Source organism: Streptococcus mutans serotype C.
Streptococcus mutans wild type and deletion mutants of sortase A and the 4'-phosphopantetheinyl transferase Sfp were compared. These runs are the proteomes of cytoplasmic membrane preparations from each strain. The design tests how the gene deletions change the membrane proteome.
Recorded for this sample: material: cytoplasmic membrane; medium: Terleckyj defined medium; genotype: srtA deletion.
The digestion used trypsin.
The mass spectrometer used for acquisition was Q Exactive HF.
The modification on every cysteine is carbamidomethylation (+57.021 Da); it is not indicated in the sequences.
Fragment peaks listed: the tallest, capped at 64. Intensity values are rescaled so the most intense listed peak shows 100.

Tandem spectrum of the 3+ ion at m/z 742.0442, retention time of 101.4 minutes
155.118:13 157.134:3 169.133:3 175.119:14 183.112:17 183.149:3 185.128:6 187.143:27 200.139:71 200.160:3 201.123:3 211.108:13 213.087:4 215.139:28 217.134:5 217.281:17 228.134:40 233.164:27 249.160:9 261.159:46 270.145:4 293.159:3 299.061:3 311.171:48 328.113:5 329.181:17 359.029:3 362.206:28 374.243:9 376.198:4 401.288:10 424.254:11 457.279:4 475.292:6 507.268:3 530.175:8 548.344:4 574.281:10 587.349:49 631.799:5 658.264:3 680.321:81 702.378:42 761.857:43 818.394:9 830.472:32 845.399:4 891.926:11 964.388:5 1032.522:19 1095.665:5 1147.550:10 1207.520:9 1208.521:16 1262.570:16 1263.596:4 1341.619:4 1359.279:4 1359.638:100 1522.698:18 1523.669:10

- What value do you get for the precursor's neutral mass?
  The calculation (m/z − 1.00728) × 3 returns 2223.111 Da.

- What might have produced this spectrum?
  NLTLFLYPDDSDKN[Deamidated]GELLR, probability 99%

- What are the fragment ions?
  175.119: y1; 401.288: y3; 587.349: y5; 702.378: y6; 830.472: y7; 1032.522: y9; 1147.550: y10; 574.281: y10²⁺; 1262.570: y11; 631.799: y11²⁺; 1359.638: y12; 680.321: y12²⁺; 1522.698: y13; 761.857: y13²⁺; 818.394: y14²⁺; 891.926: y15²⁺; 228.134: b2; 329.181: b3; 1341.619: y12-H2O; 211.108: b2-NH3; 311.171: b3-H2O; 424.254: b4-H2O; 200.139: a2; 187.143: internal LT-CO; 213.087: internal PD; 215.139: internal LT; 233.164: internal LF-CO; 261.159: internal LF; 328.113: internal PDD; 362.206: internal TLF; 374.243: internal LFL; 475.292: internal LTLF; 530.175: internal PDDSD; 658.264: internal PDDSDK